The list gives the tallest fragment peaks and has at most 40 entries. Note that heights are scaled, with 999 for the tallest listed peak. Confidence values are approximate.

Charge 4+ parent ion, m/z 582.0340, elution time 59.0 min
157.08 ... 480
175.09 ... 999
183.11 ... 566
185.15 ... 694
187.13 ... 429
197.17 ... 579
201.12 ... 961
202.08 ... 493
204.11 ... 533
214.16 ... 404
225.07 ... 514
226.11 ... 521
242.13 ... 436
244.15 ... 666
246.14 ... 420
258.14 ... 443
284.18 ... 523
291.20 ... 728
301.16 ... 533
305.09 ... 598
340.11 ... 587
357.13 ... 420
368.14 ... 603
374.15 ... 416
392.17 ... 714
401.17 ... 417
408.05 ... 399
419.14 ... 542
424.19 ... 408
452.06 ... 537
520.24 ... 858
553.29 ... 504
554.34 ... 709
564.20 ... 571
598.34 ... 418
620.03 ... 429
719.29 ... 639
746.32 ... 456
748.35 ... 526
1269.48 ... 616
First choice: C(+57.02)GSNIDLVSHHEEVLDKTSGK
Probability correct: 99%
Also possible: none in contention
Modifications: carbamidomethylation on C1; Elemental formula: C96H157N29O36S; Monoisotopic mass: 2324.1067 Da; Mass error: +0.1 ppm; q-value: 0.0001; From protein: Bifunctional glutathionylspermidine synthetase/amidase (gss, P0AES0); Protein positions: 539-559; Residues the ladder does not order: C1-S3, I5-H11, L15-D16, G20-K21
Fragment assignments: 204.11: y2, 291.20: y3, 305.09: b3, 392.17: y4, 419.14: b4, 424.19: y8²⁺, 520.24: y5, 553.29: y10²⁺, 748.35: y7

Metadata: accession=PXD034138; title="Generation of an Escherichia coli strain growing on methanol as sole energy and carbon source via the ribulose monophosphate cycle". organism=Escherichia coli. Sample conditions: material: cells. The protease used was trypsin. The instrument was Orbitrap Fusion Lumos. MS2 resolution: low (0.5 m/z tolerance).